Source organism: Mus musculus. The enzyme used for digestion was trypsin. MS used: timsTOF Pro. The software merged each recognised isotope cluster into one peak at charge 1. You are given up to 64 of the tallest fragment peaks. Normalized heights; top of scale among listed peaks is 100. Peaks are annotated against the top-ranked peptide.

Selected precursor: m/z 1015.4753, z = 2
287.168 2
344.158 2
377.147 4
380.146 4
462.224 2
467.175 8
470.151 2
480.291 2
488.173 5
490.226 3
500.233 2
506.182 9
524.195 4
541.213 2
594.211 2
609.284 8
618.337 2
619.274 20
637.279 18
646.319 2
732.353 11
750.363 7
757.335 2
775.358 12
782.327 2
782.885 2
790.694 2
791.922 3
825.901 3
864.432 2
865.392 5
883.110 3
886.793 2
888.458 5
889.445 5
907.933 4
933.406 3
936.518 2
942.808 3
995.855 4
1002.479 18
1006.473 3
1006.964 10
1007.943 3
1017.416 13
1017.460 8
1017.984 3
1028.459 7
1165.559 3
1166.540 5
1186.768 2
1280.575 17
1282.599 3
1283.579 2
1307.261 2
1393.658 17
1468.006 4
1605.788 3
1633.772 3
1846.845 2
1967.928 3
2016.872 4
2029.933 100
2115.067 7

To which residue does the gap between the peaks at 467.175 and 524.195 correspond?
The gap amounts to 57.020; the matching residue is glycine (G) at residue mass 57.021.

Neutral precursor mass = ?
(m/z − 1.00728) × 2 = 2028.936 Da.

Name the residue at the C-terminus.
Arginine, i.e. R.

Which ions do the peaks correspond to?
646.319 y(5) | 775.358 y(6) | 888.458 y(7) | 1002.479 y(8) | 1165.559 y(9) | 1280.575 y(10) | 1393.658 y(11) | 825.901 y(14)++ | 380.146 b(3) | 467.175 b(4) | 524.195 b(5) | 637.279 b(6) | 750.363 b(7) | 865.392 b(8) | 1028.459 b(9) | 757.335 y(6)-H2O | 1633.772 y(14)-NH3 | 506.182 b(5)-H2O | 619.274 b(6)-H2O | 732.353 b(7)-H2O | 609.284 a(6) | 1006.473 p-H2O++ | 1006.964 p-NH3++ | 2029.933 p | 500.233 int LEEQ

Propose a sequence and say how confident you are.
ESYSGIIDYNLEEQDVR (99%)

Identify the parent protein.
Annexin A9 (Anxa9, Q9JHQ0), residues 188 to 204.

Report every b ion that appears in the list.
b3, b4, b5, b6, b7, b8 and b9.